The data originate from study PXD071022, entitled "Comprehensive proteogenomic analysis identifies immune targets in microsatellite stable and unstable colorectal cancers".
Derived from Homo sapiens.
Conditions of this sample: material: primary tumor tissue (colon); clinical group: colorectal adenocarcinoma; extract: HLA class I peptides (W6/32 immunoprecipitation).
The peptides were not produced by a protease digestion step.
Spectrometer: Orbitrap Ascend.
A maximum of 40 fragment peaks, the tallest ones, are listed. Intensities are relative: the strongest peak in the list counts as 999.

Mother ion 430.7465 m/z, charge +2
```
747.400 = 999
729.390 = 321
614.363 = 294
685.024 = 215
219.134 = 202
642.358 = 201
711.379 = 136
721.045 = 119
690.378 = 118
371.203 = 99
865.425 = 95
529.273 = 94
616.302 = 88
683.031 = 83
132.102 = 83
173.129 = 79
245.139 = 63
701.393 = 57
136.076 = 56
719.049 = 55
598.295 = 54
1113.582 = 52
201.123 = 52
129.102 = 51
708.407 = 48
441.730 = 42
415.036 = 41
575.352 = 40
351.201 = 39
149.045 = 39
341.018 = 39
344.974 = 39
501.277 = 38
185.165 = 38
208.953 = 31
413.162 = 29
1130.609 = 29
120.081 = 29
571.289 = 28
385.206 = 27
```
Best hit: IGDRSLSL
Match confidence: 98%
Could also be: none
Mods: none | Theoretical neutral mass: 859.4763 Da | Mass error: +2.5 ppm | Matched intensity: 62% | From protein: Nck-associated protein 1 (NCKAP1, Q9Y2A7) | Residues: 591-598
Matched peaks: y1 = 132.102, y2 = 219.134, y5 = 575.352, y6 = 690.378, y7 = 747.400, b5 = 529.273, b6 = 642.358, b7 = 729.390, y2-H2O = 201.123, b7-H2O = 711.379, a5 = 501.277, a6 = 614.363, a7 = 701.393